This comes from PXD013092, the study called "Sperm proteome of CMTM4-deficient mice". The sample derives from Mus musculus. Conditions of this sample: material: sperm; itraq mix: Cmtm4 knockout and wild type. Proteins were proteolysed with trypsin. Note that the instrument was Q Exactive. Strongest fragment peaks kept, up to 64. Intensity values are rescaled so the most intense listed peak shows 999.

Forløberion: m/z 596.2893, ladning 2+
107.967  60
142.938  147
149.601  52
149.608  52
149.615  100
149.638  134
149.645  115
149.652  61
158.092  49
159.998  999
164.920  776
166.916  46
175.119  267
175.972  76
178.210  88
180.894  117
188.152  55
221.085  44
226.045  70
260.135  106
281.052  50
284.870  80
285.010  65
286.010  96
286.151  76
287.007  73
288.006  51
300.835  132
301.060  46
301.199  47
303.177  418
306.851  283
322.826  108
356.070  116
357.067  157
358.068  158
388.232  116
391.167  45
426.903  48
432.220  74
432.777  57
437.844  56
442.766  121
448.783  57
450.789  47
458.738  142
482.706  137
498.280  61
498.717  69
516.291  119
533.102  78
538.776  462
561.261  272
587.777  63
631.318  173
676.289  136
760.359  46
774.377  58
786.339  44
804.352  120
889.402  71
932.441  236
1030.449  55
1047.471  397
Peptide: DK[iTRAQ4plex]QDEEQR, 99%
Modified residues: an iTRAQ 4-plex tag on K2 | Chemical formula: C44[13C]3H78N15[15N]O20 | Monoisotopic mass: 1190.5649 Da | Mass error: -0.7 ppm | Matched intensity: 29% | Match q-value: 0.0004 | Precursor neutral mass: 1190.564 Da
Peak identities: y1-NH3 = 158.092, y1 = 175.119, y2-NH3 = 286.151, y2 = 303.177, b2 = 388.232, y3 = 432.220, b3-H2O = 498.280, b3 = 516.291, y7++ = 538.776, y4 = 561.261, parent-NH3++ = 587.777, b4 = 631.318, y5 = 676.289, b5 = 760.359, y6-H2O = 786.339, y6 = 804.352, b6 = 889.402